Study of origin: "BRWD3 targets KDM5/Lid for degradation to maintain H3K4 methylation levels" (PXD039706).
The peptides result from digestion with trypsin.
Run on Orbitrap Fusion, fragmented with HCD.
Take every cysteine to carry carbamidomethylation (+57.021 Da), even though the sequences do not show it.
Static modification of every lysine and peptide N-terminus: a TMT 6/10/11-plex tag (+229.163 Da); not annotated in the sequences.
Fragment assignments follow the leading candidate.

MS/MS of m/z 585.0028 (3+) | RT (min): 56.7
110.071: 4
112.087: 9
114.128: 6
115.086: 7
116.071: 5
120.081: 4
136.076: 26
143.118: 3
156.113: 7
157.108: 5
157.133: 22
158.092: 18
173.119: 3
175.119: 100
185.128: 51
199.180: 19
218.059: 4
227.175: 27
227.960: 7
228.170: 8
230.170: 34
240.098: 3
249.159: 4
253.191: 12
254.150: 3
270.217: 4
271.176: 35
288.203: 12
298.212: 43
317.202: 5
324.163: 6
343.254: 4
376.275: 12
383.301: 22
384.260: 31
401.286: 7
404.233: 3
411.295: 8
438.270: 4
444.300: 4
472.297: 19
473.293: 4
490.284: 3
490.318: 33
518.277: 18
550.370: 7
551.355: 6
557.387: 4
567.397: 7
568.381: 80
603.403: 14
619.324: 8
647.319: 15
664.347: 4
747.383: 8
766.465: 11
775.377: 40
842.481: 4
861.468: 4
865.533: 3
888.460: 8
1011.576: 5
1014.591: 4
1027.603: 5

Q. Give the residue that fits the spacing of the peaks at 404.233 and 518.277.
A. The difference is 114.044, which corresponds to asparagine (N), residue mass 114.043.

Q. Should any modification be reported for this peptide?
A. Modifications to report: none.

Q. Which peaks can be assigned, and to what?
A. 376.28 [y1 +K], 490.32 [y2 +N], 603.40 [y3 +I], 766.47 [y4 +Y], 865.53 [y5 +V], 317.20 [b1 +S], 404.23 [b2 +S], 518.28 [b3 +N], 647.32 [b4 +E], 775.38 [b5 +Q], 888.46 [b6 +I], 473.29 [y2-17], 490.28 [a3], 619.32 [a4], 747.38 [a5], 136.08 [immonium Y], 230.17 [intact tag]

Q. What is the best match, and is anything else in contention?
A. SSNEQIVYINK, probability 0.99